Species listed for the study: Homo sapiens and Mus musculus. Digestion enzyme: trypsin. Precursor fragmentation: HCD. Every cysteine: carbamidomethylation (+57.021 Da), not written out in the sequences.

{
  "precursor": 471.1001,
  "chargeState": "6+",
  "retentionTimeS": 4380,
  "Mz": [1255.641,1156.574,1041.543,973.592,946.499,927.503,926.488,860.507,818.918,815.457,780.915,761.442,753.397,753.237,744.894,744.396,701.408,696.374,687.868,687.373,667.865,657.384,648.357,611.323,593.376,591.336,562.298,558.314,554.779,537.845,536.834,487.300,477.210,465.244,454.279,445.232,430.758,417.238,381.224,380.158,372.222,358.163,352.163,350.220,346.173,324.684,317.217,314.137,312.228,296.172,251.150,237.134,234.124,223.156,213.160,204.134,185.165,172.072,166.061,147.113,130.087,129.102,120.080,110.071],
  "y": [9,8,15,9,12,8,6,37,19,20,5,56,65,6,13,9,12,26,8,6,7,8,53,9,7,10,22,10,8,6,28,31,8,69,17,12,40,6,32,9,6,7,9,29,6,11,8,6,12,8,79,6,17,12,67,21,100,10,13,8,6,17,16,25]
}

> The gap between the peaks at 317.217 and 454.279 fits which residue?
The match is histidine (H): gap 137.062, residue mass 137.059.

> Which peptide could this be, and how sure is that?
LHVDPENFRLLGNMIVIVLGHHLGK
Match confidence: 0.99

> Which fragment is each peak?
110.071: Imm-H, 120.080: Imm-F, 129.102: y1-H2O, 130.087: y1-NH3, 147.113: y1, 172.072: internal GN, 185.165: internal IV-CO, 204.134: y2, 213.160: internal IV, 223.156: a2, 237.134: internal HV, 251.150: b2, 296.172: y5²⁺, 312.228: internal VIV, 317.217: y3, 324.684: y6²⁺, 346.173: b6²⁺, 350.220: b3, 352.163: internal HVD, 381.224: y7²⁺, 430.758: y8²⁺, 445.232: internal LGHH, 454.279: y4, 465.244: b4, 487.300: y9²⁺, 536.834: y10²⁺, 554.779: b9²⁺, 562.298: b5, 591.336: y5, 593.376: y11²⁺, 611.323: b10²⁺, 648.357: y6, 667.865: b11²⁺, 687.373: b12-H2O²⁺, 687.868: b12-NH3²⁺, 696.374: b12²⁺, 744.396: b13-H2O²⁺, 744.894: b13-H2O²⁺+i, 753.397: b13²⁺, 761.442: y7, 818.918: b14²⁺, 860.507: y8, 973.592: y9

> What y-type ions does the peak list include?
y1, y2, y3, y4, y5, y6, y7, y8, y9, y10 and y11.

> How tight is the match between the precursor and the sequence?
Calculated m/z: 471.1004; error: -0.6 ppm.

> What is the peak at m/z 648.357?
mz=648.357; ion=y6; description=the last 6 residues (GHHLGK), charge 1+